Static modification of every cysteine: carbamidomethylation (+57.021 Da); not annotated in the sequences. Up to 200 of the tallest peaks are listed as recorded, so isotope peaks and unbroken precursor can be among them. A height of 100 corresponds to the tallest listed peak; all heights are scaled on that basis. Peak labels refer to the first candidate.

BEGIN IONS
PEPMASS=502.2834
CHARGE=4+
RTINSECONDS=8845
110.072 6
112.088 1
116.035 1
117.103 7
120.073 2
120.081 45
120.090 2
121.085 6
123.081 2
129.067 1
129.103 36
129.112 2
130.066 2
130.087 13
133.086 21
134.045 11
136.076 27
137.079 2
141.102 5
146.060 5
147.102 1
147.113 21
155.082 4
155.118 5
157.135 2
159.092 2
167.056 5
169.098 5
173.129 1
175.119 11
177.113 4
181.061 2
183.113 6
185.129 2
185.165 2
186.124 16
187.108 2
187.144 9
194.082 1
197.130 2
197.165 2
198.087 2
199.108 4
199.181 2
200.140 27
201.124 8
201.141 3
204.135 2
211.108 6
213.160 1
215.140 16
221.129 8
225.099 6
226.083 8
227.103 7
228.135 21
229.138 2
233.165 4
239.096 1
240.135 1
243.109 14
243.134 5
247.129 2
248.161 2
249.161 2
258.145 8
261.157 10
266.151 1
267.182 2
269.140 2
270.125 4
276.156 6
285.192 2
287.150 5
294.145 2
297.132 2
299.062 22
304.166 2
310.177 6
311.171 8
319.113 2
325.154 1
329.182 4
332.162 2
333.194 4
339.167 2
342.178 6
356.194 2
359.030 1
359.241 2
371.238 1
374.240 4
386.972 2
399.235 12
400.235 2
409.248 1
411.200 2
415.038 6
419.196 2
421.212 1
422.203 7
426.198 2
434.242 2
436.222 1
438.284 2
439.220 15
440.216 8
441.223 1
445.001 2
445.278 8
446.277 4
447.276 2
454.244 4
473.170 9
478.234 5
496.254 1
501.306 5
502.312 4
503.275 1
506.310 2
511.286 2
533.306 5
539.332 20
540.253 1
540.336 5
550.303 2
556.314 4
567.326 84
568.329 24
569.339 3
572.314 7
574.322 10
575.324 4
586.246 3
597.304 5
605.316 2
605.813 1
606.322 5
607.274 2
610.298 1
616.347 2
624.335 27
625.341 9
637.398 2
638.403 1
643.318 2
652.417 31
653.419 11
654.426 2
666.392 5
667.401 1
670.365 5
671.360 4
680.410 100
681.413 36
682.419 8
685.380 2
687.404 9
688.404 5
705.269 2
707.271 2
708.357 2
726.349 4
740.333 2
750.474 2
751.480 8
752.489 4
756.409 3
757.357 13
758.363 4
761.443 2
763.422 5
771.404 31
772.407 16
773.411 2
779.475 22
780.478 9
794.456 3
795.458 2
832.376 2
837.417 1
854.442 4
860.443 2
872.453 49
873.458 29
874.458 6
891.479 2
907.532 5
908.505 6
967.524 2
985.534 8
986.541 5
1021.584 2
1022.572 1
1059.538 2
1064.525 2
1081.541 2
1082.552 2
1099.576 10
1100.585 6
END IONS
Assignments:
- R-NH3 immonium, 112.088
- F immonium, 120.081
- F immonium M+1, 121.085
- y1-H2O, 129.103
- R immonium, 129.112
- y2-NH3^2, 130.066
- y1-NH3, 130.087
- Y immonium, 136.076
- Y immonium M+1, 137.079
- int(PA-CO), 141.102
- y1, 147.113
- int(AI-CO), 157.135
- int(PA), 169.098
- int(AI), 185.129
- int(IV-CO), 185.165
- int(GK), 186.124
- int(VQ-CO), 200.140
- int(VQ-CO) M+1, 201.141
- y3-H2O^2, 211.108
- int(IV), 213.160
- a2, 215.140
- int(VQ), 228.135
- int(VQ) M+1, 229.138
- b4-NH3^2, 240.135
- int(QN), 243.109
- b2, 243.134
- y2-H2O, 258.145
- y2, 276.156
- y8^3, 329.182
- int(FGK), 333.194
- int(VQN), 342.178
- int(QNI), 356.194
- a3, 371.238
- b3, 399.235
- b3 M+1, 400.235
- y3-H2O, 421.212
- int(TFGK), 434.242
- int(RPAI), 438.284
- y3, 439.220
- int(ERPA), 454.244
- int(FGKY), 496.254
- a5, 539.332
- a5 M+1, 540.336
- b5, 567.326
- b5 M+1, 568.329
- y10-H2O^2, 605.316
- y10-H2O^2 M+1, 605.813
- y5-H2O, 606.322
- y5, 624.335
- y5 M+1, 625.341
- a6, 652.417
- a6 M+1, 653.419
- a6 M+2, 654.426
- b6, 680.410
- b6 M+1, 681.413
- b6 M+2, 682.419
- a7, 751.480
- a7 M+1, 752.489
- y6, 771.404
- y6 M+1, 772.407
- y6 M+2, 773.411
- b7, 779.475
- b7 M+1, 780.478
- y7-H2O, 854.442
- y7, 872.453
- y7 M+1, 873.458
- y7 M+2, 874.458
- b8, 907.532
- y8-H2O, 967.524
- y8, 985.534
- y8 M+1, 986.541
- b9, 1021.584
- y9-NH3, 1082.552
- y9, 1099.576
- y9 M+1, 1100.585
Leading candidate: LERPAIVQNITFGKYEK
Chance of being right: 0.99
Mods: none | Formula: C92H148N24O26 | Matched intensity: 66% | From protein: Muskelin (MKLN1, Q9UL63) | Location: 62-78 | Organism: Homo sapiens | Precursor neutral mass: 2005.104 Da | Residues the ladder does not order: L1-E2, P4-A5, G13-K14

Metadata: Source species: Homo sapiens. Sample conditions: strain: HEK293T; material: cells; method: Q Exactive, data-dependent MS/MS. Protein digestion was performed with trypsin. Fragmentation | HCD.